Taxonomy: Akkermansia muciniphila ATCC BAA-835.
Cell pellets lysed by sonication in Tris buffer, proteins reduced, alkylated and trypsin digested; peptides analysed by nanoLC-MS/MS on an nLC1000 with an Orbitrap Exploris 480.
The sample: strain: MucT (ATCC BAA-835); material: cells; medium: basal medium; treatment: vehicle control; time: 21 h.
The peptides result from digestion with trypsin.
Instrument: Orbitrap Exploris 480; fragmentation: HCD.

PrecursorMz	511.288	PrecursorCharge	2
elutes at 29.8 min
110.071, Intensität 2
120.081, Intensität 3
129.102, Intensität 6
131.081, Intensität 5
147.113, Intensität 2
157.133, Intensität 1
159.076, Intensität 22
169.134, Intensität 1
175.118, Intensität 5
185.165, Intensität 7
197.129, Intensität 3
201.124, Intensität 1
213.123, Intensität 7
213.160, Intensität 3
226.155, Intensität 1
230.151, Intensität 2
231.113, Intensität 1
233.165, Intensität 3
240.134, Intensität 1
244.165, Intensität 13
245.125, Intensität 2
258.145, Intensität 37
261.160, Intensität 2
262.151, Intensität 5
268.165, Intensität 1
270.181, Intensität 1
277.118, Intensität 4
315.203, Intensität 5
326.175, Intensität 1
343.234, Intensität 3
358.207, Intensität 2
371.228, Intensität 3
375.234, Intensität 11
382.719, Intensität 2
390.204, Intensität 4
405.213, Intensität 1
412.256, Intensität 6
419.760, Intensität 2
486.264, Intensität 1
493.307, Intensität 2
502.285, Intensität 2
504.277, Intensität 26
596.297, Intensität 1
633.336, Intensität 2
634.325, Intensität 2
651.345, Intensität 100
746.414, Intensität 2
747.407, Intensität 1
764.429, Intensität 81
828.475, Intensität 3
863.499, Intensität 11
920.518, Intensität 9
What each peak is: 651.345 = y5 | 764.429 = y6 | 258.145 = b3 | 504.277 = y4 | 159.076 = b2 | 863.499 = y7 | 375.234 = y3 | 920.518 = y8 | 185.165 = VI-28 internal | 175.118 = y1 | 262.151 = y2 | 131.081 = a2 | 390.204 = IFE internal | 277.118 = FE internal | 120.081 = imm. F | 213.160 = VI internal | 371.228 = b4 | 233.165 = IF-28 internal | 343.234 = a4 | 230.151 = a3 | 633.336 = y5-18 | 634.325 = y5-17 | 245.125 = y2-17 | 358.207 = y3-17 | 261.160 = IF internal | 502.285 = prec-18^2 | 746.414 = y6-18 | 382.719 = y6^2 | 240.134 = b3-18 | 201.124 = IS internal | 486.264 = y4-18 | 270.181 = GVI internal | 326.175 = y5^2 | 747.407 = y6-17
Peptide: TGVIFEISR (0.99)
Formula: C46H76N12O14
Explained intensity: 86%
Backbone bonds with an ion: 8 of 8
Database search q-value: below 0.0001
From protein: DNA polymerase III, delta subunit (Amuc_0811, B2UQA9)
Organism: Akkermansia muciniphila
Neutral mass: 1020.561 Da
Order taken from the database: none